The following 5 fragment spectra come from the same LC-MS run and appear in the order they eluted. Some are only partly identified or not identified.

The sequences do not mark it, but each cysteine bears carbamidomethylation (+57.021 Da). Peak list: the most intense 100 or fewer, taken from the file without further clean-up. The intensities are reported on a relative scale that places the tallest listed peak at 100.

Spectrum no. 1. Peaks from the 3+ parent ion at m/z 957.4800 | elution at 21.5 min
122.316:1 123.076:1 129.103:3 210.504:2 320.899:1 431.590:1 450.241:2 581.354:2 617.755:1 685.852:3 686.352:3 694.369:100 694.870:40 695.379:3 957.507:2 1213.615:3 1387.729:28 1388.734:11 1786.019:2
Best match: no reliable match

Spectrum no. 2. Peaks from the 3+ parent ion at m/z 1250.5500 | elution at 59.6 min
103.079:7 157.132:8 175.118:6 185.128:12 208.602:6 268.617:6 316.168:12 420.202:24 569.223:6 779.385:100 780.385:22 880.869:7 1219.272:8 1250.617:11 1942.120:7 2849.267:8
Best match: AIMMASQSLMCGHQDVMVAGGM[Oxidation]ESMSNVPYVMNR at M+1
P(correct): 0.15
Not ruled out: AIMMASQSLMCGHQDVMVAGGMESM[Oxidation]SNVPYVMNR at M+1 (prob. 0.15); AIMMASQSLMCGHQDVM[Oxidation]VAGGMESMSNVPYVMNR at M+1 (prob. 0.10); AIMMASQSLM[Oxidation]CGHQDVMVAGGMESMSNVPYVMNR at M+1 (prob. 0.10); other (prob. 0.50)
Positional isomers that this scan does not fully resolve.
Peak assignments for the first candidate:
y6	779.385
y3	420.202
y6 isotope	780.385
b2	185.128
b3	316.168
a2	157.132
y1	175.118

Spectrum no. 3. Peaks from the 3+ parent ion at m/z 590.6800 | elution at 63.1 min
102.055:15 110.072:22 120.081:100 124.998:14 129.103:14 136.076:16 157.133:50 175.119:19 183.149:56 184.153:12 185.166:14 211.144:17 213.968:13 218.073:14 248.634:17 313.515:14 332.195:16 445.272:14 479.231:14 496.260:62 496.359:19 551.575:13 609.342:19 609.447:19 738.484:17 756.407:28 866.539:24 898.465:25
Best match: RILLLEQFFLPHSR at M+1
P(correct): 0.99
Peak assignments:
immonium F	120.081
y4	496.260
internal-LP-CO	183.149
y6	756.407
b7	866.539
immonium H	110.072
y5	609.342
y1	175.119
b4	496.359
b5	609.447
internal-LP	211.144
y4^2	248.634
b6	738.484
immonium E	102.055
y4-NH3	479.231
internal-LP-CO isotope	184.153

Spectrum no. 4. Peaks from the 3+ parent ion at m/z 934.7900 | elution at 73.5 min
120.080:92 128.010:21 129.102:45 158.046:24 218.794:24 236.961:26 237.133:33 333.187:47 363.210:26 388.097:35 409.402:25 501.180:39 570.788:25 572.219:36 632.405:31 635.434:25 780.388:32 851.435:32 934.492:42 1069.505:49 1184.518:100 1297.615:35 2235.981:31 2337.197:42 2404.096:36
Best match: GEIKLCDFGVSGQLIDSMANSFVGTR at M+1
P(correct): 0.55
Not ruled out: other (prob. 0.45)
Peak assignments:
immonium F	120.080
y10	1069.505
y3	333.187
y12	1297.615
y7	780.388
y8	851.435

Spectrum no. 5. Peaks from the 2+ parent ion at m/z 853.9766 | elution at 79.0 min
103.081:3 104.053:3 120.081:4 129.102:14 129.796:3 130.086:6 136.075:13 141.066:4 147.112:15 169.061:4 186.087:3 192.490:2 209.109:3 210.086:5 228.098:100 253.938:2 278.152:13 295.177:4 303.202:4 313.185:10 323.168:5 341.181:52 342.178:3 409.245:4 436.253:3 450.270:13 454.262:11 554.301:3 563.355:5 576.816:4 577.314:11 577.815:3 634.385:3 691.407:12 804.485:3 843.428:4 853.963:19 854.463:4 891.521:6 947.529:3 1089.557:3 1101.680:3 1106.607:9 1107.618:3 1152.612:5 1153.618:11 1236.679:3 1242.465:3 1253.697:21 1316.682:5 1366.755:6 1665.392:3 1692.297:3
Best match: [Acetyl]-ANIIFNTSLGAIFGVK
P(correct): 0.80
Not ruled out: other (prob. 0.20)
Peak assignments:
b2	228.098
b3	341.181
y12	1253.697
y1	147.112
y1-H2O	129.102
y4	450.270
y7	691.407
b4	454.262
a3	313.185
y11	1106.607
y1-NH3	130.086
y13	1366.755
y9	891.521
y5	563.355
b3-H2O	323.168
b2-H2O	210.086
immonium F	120.081
y3	303.202
y6	634.385
y8	804.485
y11 isotope	1107.618
y12-NH3	1236.679
b4-H2O	436.253

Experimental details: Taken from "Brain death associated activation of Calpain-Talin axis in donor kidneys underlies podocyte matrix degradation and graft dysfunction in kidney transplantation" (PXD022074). The biological source of the sample is Homo sapiens. Experimental condition: run type: fraction series; material: kidney cortex biopsy, pooled; fraction: gel slice 15. The proteins had been digested by trypsin. Mass spectrometer: Q Exactive HF.